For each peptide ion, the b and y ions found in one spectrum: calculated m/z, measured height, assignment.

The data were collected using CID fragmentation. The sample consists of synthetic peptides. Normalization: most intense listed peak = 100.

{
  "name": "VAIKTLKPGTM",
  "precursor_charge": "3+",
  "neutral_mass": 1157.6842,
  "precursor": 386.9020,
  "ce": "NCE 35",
  "Mz": [150.058, 171.113, 284.197, 313.715, 323.683, 374.207, 377.763, 405.180, 412.292, 438.255, 494.797, 505.324, 513.340, 530.315, 533.275, 626.424, 646.359, 747.407],
  "i": [9, 21, 3, 2, 2, 2, 11, 8, 3, 8, 99, 7, 2, 100, 7, 10, 4, 10],
  "ann": ["y1", "b2", "b3", "b6 2+", "y6 2+", "y7 2+", "b7 2+", "y4", "b4", "y8 2+", "y9 2+", "b10 2+", "b5", "y10 2+", "y5", "b6", "y6", "y7"]
}

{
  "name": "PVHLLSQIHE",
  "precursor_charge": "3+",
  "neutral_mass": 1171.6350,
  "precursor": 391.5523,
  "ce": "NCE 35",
  "Mz": [148.060, 199.605, 224.139, 263.635, 280.681, 285.119, 307.151, 324.197, 334.187, 363.693, 398.203, 420.235, 444.769, 447.271, 488.764, 513.298, 526.262, 538.298, 560.355, 613.294, 647.388, 726.378, 775.446, 888.530],
  "i": [7, 4, 6, 2, 35, 10, 11, 13, 26, 12, 9, 5, 3, 57, 3, 11, 10, 8, 9, 100, 2, 6, 3, 3],
  "ann": ["y1", "y3 2+", "b4 2+", "y4 2+", "b5 2+", "y2", "y5 2+", "b6 2+", "b3", "y6 2+", "y3", "y7 2+", "b8 2+", "b4", "y8 2+", "b9 2+", "y4", "y9 2+", "b5", "y5", "b6", "y6", "b7", "b8"]
}

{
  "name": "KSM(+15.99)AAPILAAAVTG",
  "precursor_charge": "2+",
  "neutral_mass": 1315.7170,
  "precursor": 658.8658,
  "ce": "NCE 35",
  "Mz": [276.155, 418.230, 450.255, 485.773, 489.267, 505.244, 521.292, 570.826, 602.297, 621.350, 715.435, 812.488, 828.465, 899.502, 970.539, 1041.576, 1140.645],
  "i": [1, 1, 3, 15, 2, 12, 72, 63, 3, 100, 2, 5, 3, 4, 4, 7, 3],
  "ann": ["y3", "y5", "b9 2+", "b10 2+", "y6", "b5", "b11 2+", "b12 2+", "b6", "b13 2+", "y8", "y9", "b8", "b9", "b10", "b11", "b12"]
}

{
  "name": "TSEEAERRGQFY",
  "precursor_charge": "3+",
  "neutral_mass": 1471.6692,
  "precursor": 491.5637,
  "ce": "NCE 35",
  "Mz": [182.081, 189.087, 329.150, 413.720, 478.241, 480.231, 514.230, 572.771, 578.281, 642.802, 646.305, 686.318, 826.432],
  "i": [4, 13, 2, 4, 1, 4, 15, 9, 51, 71, 49, 100, 2],
  "ann": ["y1", "b2", "y2", "y6 2+", "y7 2+", "b8 2+", "y4", "b10 2+", "y9 2+", "y10 2+", "b11 2+", "y11 2+", "y6"]
}

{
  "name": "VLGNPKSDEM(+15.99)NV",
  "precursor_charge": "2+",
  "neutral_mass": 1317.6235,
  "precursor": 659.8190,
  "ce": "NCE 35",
  "Mz": [213.160, 232.129, 270.181, 379.165, 384.224, 468.211, 470.740, 481.277, 508.207, 525.232, 544.258, 553.743, 601.280, 609.372, 610.285, 623.234, 696.404, 710.266, 811.431, 838.361, 935.414, 940.473, 1049.457, 1087.509, 1106.478],
  "i": [20, 12, 5, 12, 50, 10, 3, 5, 10, 18, 37, 18, 82, 12, 53, 45, 5, 12, 20, 5, 100, 25, 10, 67, 85],
  "ann": ["b2", "y2", "b3", "y3", "b4", "y8 2+", "b9 2+", "b5", "y4", "y9 2+", "b10 2+", "y10 2+", "b11 2+", "b6", "y11 2+", "y5", "b7", "y6", "b8", "y7", "y8", "b9", "y9", "b10", "y10"]
}

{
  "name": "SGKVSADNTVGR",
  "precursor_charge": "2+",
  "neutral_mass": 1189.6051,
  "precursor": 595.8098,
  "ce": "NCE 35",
  "Mz": [232.140, 273.156, 331.209, 372.224, 432.257, 459.256, 459.736, 523.783, 530.293, 546.299, 552.294, 645.320, 661.326, 732.363, 759.363, 819.396, 860.411, 918.464, 959.479],
  "i": [2, 13, 6, 44, 2, 9, 4, 28, 10, 27, 2, 11, 13, 19, 1, 100, 2, 47, 4],
  "ann": ["y2", "b3", "y3", "b4", "y4", "b5", "y9 2+", "y10 2+", "b6", "y5", "y11 2+", "b7", "y6", "y7", "b8", "y8", "b9", "y9", "b10"]
}